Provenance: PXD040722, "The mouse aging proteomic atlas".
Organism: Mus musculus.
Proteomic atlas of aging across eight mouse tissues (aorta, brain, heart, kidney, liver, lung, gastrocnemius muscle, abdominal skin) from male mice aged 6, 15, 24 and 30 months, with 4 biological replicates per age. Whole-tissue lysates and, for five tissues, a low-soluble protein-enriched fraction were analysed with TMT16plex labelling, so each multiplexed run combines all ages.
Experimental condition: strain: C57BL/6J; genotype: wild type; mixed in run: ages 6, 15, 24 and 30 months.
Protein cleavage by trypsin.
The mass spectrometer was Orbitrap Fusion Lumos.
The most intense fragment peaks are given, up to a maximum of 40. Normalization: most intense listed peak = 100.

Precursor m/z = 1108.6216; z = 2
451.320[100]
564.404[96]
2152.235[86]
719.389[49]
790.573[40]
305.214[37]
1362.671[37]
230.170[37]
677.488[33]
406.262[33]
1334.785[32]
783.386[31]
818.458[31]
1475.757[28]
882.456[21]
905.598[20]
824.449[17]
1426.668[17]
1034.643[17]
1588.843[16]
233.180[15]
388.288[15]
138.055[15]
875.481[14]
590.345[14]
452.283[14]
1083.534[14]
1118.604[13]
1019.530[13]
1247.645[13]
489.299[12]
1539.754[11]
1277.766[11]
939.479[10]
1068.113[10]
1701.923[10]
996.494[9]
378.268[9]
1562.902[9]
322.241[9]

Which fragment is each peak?
451.320: y1 +K[TMTpro] | 564.404: y2 +L | 677.488: y3 +I | 790.573: y4 +L | 905.598: y5 +D | 1034.643: y6 +E | 1277.766: y9 +GSV | 1334.785: y10 +G | 1562.902: y12 +EV | 406.262: b1 +[TMTpro]-T | 783.386: b4 +M[Oxidation]TE | 882.456: b5 +V | 939.479: b6 +G | 996.494: b7 +G | 1083.534: b8 +S | 1426.668: b11 +VED | 1539.754: b12 +L | 489.299: b2-CH4SO | 590.345: b3-CH4SO | 719.389: b4-CH4SO | 818.458: b5-CH4SO | 875.481: b6-CH4SO | 1019.530: b8-CH4SO | 1118.604: b9-CH4SO | 1247.645: b10-CH4SO | 1362.671: b11-CH4SO | 1475.757: b12-CH4SO | 1588.843: b13-CH4SO | 1701.923: b14-CH4SO | 378.268: a1 | 305.214: intact tag

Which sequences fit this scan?
[TMTpro]-TM[Oxidation]TEVGGSVEDLILK[TMTpro]
Probability correct: 99%

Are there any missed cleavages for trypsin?
Zero.

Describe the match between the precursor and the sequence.
We calculate m/z 1108.6206, so the error is +0.9 ppm.

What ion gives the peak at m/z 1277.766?
mz=1277.766; ion=y9; description=the last 9 residues (GSVEDLILK), charge 1+

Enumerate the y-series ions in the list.
y1, y2, y3, y4, y5, y6, y9, y10 and y12.